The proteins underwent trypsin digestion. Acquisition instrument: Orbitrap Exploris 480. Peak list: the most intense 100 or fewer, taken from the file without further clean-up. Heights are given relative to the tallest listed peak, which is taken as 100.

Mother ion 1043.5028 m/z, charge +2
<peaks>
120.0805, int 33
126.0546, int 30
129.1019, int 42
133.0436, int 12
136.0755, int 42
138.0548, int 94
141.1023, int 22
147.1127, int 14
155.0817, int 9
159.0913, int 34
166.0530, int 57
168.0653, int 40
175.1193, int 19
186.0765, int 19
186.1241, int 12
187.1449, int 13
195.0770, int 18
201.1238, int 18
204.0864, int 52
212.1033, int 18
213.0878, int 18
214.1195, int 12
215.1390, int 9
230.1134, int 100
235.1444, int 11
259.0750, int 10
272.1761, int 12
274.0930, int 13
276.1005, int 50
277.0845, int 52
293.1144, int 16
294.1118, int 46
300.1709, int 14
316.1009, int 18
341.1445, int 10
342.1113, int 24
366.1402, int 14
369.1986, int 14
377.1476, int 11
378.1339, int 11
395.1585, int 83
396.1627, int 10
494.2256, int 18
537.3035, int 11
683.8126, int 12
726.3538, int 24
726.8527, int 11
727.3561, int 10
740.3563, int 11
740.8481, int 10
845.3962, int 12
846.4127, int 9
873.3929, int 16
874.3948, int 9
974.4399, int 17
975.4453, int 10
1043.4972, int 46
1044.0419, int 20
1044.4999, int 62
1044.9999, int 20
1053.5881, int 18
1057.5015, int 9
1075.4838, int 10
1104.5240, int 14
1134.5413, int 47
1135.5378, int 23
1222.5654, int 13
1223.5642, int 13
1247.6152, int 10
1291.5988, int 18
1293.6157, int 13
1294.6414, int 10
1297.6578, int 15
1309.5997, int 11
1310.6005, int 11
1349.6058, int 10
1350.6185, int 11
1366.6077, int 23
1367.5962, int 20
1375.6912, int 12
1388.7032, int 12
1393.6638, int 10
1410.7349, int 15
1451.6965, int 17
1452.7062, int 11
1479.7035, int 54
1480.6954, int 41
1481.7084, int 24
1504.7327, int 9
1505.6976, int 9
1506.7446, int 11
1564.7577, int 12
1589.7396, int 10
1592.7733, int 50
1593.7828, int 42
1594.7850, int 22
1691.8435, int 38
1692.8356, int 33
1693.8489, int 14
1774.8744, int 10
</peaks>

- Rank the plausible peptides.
  IWGTDYHTTFSGLLVTQM(ox) (confidence 0.99)

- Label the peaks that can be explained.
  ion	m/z
y1	166.0530
y2	294.1118
y3	395.1585
y4	494.2256
b2	300.1709
b7	873.3929
b8	974.4399
b9	1075.4838
b10	1222.5654
b11	1309.5997
b12	1366.6077
b12^2	683.8126
b13	1479.7035
b13^2	740.3563
b14	1592.7733
b15	1691.8435
b15^2	846.4127
y2-64	230.1134
y2-18	276.1005
y2-17	277.0845
y3-18	377.1476
y3-17	378.1339
y14-64	1564.7577
b11-18	1291.5988
b16-18	1774.8744
a2	272.1761
a7	845.3962
a13	1451.6965
parent^2	1043.4972
immonium F	120.0805
immonium Y	136.0755
immonium W	159.0913
y3 iso1	396.1627
b7 iso1	874.3948
b8 iso1	975.4453
b10 iso1	1223.5642
b11 iso1	1310.6005
a13 iso1	1452.7062
b13 iso1	1480.6954
b13 iso2	1481.7084
b14 iso1	1593.7828
b14 iso2	1594.7850
b15 iso1	1692.8356
b15 iso2	1693.8489

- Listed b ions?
  b2, b7, b8, b9, b10, b11, b12, b13, b14 and b15.